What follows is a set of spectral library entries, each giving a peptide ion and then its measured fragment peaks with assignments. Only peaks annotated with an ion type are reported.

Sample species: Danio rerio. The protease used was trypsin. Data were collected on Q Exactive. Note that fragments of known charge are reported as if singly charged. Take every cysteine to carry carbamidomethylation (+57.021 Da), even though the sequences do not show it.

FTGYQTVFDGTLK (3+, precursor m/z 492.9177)
101.071 162 Imm-Q
120.081 999 Imm-F
129.102 210 y1-H2O
130.086 134 y1-NH3
131.081 38 internal TG-CO
136.076 369 Imm-Y
147.113 228 y1
159.076 49 internal TG
193.097 72 internal GY-CO
201.123 99 y4-NH3^2
219.149 48 internal VF-CO
221.092 34 internal GY
221.128 113 a2
235.107 35 internal FD-CO
247.144 35 internal VF
249.123 95 b2
260.197 125 y2
263.103 37 internal FD
274.104 36 internal DGT
288.134 34 b3-H2O
400.255 37 y4-H2O
418.267 133 y4
441.211 89 a4
469.208 32 b4
533.292 106 y5
680.364 471 y6
779.434 58 y7
Certainty: 99%

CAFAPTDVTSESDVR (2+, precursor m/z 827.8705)
120.081 147 Imm-F
133.043 116 a1
141.103 13 internal AP-CO
169.097 21 internal AP
171.112 17 internal PT-CO
175.119 67 y1
199.107 14 internal PT
204.080 227 a2
232.075 394 b2
274.187 271 y2
314.135 30 internal PTD
351.148 60 a3
379.143 820 b3
417.213 15 internal FAPT
422.187 16 a4
450.179 80 b4
476.247 18 y4
638.808 19 y12^2
692.316 47 y6
793.371 114 y7
892.431 39 y8
893.440 40 y8 isotope
1007.447 53 y9
1108.504 46 y10
1187.546 49 y11-H2O
1205.562 999 y11
1276.591 170 y12
1423.649 55 y13
Certainty: 99%

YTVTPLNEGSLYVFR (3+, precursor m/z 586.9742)
102.055 254 Imm-E
120.081 575 Imm-F
136.076 964 Imm-Y
158.092 57 y1-NH3
171.113 82 internal TP-CO
173.128 291 internal TV-CO
175.119 386 y1
183.149 225 internal PL-CO
187.071 61 internal EG
199.108 56 internal TP
201.123 266 internal TV
211.144 116 internal PL
226.082 76 internal NE-H2O
237.123 292 a2
244.093 99 internal NE
247.108 159 b2-H2O
258.144 58 internal GSL
263.139 59 internal YV
265.118 226 b2
305.160 111 y2-NH3
312.192 57 internal TPL
322.187 142 y2
325.187 188 internal PLN
346.176 118 b3-H2O
421.255 369 y3
447.222 140 b4-H2O
454.229 81 internal PLNE
465.235 159 b4
584.318 999 y4
647.841 73 y11^2
697.404 328 y5
772.393 52 b7-NH3
784.435 224 y6
841.455 581 y7
1066.524 58 y9-H2O
1067.516 66 y9-NH3
1084.537 127 y9
Certainty: 99%

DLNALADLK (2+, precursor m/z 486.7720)
129.102 243 y1-H2O
130.086 126 y1-NH3
147.112 243 y1
157.133 40 internal AL-CO
158.092 64 internal NA-CO
185.128 33 internal AL
186.087 68 internal NA
201.123 999 a2
229.118 167 b2
260.197 269 y2
299.171 70 internal LNA
300.154 58 internal LAD
343.162 51 b3
375.222 61 y3
446.260 130 y4
559.346 98 y5
630.381 157 y6
727.396 95 y7-NH3
744.427 170 y7
Certainty: 99%